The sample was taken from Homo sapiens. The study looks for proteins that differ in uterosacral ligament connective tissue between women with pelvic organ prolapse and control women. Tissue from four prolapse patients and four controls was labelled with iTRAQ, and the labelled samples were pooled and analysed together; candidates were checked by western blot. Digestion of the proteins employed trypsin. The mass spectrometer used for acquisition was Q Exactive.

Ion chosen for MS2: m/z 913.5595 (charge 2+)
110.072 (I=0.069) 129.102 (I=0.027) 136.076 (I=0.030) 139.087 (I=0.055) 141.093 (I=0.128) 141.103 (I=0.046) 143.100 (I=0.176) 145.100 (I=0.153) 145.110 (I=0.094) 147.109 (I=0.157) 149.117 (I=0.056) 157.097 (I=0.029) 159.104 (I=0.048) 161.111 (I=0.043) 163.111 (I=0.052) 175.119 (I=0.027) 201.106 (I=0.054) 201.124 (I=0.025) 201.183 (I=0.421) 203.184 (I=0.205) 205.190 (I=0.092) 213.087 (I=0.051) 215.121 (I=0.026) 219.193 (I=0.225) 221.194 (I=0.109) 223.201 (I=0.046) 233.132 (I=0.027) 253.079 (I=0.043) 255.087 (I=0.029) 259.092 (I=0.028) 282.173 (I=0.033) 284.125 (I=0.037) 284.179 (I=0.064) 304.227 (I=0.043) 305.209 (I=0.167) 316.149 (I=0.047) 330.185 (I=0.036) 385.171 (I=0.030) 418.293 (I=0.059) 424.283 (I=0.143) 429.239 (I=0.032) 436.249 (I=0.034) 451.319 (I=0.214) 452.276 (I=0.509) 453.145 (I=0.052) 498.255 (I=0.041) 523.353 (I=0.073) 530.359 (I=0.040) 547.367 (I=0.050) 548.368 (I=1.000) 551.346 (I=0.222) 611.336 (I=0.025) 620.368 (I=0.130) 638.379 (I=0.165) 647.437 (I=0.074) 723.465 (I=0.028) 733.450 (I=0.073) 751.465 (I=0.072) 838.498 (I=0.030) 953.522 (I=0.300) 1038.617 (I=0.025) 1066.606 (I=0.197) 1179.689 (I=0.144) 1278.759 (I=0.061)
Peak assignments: 548.368 [y2+] | 452.276 [b1+] | 953.522 [b6+] | 551.346 [b2+] | 451.319 [y1+] | 1066.606 [b7+] | 638.379 [b3+] | 1179.689 [b8+] | 424.283 [a1+] | 620.368 [b3-H2O+] | 647.437 [y3+] | 523.353 [a2+] | 733.450 [b4-H2O+] | 751.465 [b4+] | 1278.759 [b9+] | 316.149 [int. ISD] | 530.359 [y2-H2O+] | 838.498 [b5+] | 723.465 [a4+] | 201.124 [int. SI] | 1038.617 [a7+]
Peptide call: (itraq8)-FVSISDLLVPK(itraq8) [confident]
Theoretical neutral mass: 1825.1174 Da
Precursor error: -7.1 ppm
Source protein: Rab GDP dissociation inhibitor beta (GDI2, P50395)
Location: 380-390
Species: Homo sapiens
Neutral mass: 1825.104 Da